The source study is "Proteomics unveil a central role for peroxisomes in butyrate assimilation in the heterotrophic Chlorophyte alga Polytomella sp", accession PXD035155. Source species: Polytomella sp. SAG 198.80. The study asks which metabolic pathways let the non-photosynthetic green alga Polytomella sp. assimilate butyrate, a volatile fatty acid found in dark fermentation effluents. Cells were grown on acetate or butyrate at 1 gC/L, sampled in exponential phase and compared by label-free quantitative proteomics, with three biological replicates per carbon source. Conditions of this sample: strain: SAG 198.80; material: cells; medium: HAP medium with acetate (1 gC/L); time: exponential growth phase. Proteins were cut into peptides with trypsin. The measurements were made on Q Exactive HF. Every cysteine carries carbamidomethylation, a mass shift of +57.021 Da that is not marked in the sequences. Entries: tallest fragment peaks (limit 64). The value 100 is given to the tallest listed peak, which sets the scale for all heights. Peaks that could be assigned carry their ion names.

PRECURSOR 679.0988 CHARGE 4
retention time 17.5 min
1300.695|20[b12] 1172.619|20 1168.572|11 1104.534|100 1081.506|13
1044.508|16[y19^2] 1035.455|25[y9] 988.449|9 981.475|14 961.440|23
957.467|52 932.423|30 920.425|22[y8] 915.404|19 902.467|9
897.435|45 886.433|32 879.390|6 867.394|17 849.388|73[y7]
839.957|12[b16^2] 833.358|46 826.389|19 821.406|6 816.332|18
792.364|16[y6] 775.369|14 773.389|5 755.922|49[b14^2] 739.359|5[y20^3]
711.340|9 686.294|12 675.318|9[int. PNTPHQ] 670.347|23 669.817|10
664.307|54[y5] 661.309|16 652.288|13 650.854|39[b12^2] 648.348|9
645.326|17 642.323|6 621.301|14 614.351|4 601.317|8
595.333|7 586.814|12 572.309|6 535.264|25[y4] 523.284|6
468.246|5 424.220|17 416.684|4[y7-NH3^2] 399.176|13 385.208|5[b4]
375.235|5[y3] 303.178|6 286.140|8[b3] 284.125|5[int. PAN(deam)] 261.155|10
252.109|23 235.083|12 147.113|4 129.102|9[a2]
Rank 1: VGEVLKPNTPHQPLPAN(deam)AGQECLSR
Certainty: strong
Mods: deamidation on N17 | Calculated monoisotopic mass: 2712.3653 Da | Matched intensity: 34% | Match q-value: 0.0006 | Source protein: Succinate dehydrogenase [ubiquinone] flavoprotein subunit, mitochondrial (PPAR00522_LOCUS1263, A0A7S0UQ10) | Location: 447-471 | Neutral mass: 2712.366 Da | Stretches of unproven order: V1-E3, P7-Q12, P13-L14, P15-A16, L23-R25